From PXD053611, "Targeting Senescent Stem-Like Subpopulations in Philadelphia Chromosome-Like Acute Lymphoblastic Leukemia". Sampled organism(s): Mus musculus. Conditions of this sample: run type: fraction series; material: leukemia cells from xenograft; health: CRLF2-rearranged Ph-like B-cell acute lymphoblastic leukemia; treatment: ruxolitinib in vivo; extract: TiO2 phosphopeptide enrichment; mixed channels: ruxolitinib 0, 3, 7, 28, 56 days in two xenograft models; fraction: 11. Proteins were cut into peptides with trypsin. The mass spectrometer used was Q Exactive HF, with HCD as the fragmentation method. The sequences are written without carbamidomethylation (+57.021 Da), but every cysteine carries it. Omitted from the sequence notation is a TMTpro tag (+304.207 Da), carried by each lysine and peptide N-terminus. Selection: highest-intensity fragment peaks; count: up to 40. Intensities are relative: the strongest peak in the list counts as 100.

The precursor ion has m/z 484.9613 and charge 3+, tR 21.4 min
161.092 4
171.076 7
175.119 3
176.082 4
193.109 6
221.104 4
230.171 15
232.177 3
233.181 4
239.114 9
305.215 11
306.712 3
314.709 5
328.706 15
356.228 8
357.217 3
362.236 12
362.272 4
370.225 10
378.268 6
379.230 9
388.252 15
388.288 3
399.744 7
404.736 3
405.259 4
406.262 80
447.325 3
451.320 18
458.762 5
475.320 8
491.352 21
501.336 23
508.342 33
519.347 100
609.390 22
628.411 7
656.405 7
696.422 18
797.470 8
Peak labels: y1 (451.32); y2 (508.34); y3 (609.39); y4 (696.42); y5 (797.47); b1 (406.26); b2 (519.35); b3 (656.41); b3^2 (328.71); b4^2 (379.23); y6-H2O^2 (458.76); b2-H2O (501.34); b4-H2O^2 (370.23); a1 (378.27); a2 (491.35); a3 (628.41); int. HT-H2O (221.10); int. HT (239.11); intact tag (305.22)
Possible sequences:
  TIHTSTGK	almost certain
Explained intensity: 77%
Bonds covered: 7 of 7
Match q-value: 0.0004
Residues the ladder does not order: none